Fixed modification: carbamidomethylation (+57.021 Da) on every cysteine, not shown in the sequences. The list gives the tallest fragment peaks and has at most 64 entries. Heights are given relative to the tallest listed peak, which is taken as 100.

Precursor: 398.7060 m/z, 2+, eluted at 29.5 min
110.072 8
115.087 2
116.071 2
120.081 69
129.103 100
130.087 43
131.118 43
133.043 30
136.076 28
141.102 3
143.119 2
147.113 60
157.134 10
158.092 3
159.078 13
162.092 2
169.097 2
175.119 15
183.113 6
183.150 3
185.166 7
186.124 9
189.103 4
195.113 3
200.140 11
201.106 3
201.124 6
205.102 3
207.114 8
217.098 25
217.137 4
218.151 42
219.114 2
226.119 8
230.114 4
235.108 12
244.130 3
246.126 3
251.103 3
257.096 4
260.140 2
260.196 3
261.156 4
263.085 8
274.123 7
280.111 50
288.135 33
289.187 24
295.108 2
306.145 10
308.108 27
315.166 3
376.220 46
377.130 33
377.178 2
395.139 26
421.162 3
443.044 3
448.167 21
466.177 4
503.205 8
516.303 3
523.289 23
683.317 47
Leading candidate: ICFSAAK [99%]
Modified residues: only the fixed ones
Calculated monoisotopic mass: 795.3949 Da
Intensity explained: 62%
From protein: Pyruvate, phosphate dikinase (HMPREF9195_01459, A0AA87NQM2)
Protein positions: 423-429
Stretches of unproven order: none
Annotation:
  147.113 y1
  218.151 y2
  289.187 y3
  376.220 y4
  523.289 y5
  683.317 y6
  274.123 b2
  129.103 y1-H2O
  130.087 y1-NH3
  200.140 y2-H2O
  201.124 y2-NH3
  246.126 a2
  230.114 SAA internal
  288.135 FSA-H2O internal
  306.145 FSA internal
  377.130 CFS-H2O internal
  395.139 CFS internal
  466.177 CFSA internal
  120.081 immonium F
  133.043 immonium C(cam)

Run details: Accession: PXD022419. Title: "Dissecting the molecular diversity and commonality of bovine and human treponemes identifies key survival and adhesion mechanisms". Comparative genomics of bovine digital dermatitis treponemes, human treponemes and a bovine gastrointestinal treponeme, supported by shotgun proteomics of the sequenced strains grown in routine culture. Proteomes were used to confirm expression of genes unique to bovine strains, such as the phosphate utilisation cluster and the mannuronic acid sugar pathway. Conditions of this sample: organism: Treponema sp. T19; material: cell pellet. Enzymatic digestion was performed using trypsin. Note that the instrument was Q Exactive.